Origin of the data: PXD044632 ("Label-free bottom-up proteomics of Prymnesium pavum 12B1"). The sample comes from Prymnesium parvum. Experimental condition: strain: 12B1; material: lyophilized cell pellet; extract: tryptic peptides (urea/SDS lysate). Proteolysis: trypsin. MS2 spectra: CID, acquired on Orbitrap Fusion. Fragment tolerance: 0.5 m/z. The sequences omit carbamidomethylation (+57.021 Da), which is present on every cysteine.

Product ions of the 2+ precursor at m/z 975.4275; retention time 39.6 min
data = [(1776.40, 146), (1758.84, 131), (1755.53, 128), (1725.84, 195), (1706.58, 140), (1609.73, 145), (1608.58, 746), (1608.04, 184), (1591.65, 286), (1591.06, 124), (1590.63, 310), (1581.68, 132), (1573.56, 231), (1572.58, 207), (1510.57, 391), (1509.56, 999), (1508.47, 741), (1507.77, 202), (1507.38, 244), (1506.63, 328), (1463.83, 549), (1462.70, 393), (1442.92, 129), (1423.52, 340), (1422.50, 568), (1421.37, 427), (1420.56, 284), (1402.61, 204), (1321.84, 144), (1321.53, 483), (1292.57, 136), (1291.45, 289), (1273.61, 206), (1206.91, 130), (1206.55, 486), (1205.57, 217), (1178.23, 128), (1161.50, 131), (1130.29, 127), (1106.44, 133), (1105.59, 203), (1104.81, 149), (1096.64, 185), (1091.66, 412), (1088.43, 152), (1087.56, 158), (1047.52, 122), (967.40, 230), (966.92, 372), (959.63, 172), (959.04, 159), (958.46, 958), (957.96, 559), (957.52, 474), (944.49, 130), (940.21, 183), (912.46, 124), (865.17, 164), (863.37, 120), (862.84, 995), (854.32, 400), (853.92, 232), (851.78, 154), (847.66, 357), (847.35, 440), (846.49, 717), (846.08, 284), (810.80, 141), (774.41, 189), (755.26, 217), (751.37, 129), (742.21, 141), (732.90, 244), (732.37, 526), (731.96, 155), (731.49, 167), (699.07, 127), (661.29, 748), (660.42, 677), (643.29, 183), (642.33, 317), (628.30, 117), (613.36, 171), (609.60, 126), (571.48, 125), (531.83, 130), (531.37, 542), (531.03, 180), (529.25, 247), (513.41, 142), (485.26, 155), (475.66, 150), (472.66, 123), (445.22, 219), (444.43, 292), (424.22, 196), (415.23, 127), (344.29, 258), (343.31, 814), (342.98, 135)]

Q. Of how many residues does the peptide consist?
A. A total of 18 residues.

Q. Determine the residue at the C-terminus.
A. Arginine, symbol R.

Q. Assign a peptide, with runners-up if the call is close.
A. LISQSTDDDEGEESTPAR
Conf.: firm

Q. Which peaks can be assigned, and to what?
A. y3 (343.31), y4 (444.43), y5 (531.37), y6 (660.42), y8 (846.49), y11 (1205.57), b5 (529.25), b11 (1161.50), b14 (1506.63), b6-NH3 (613.36), b9-H2O (957.52), b10-NH3 (1087.56), b12-NH3 (1273.61), b13-NH3 (1402.61), b17-NH3 (1758.84), b9-NH3 or y9-NH3 (958.46), y8 13C (847.35)

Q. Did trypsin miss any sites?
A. No missed sites.

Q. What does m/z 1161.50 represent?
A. Ion b11 is the peak at m/z 1161.50: the first 11 residues (LISQSTDDDEG), charge 1+.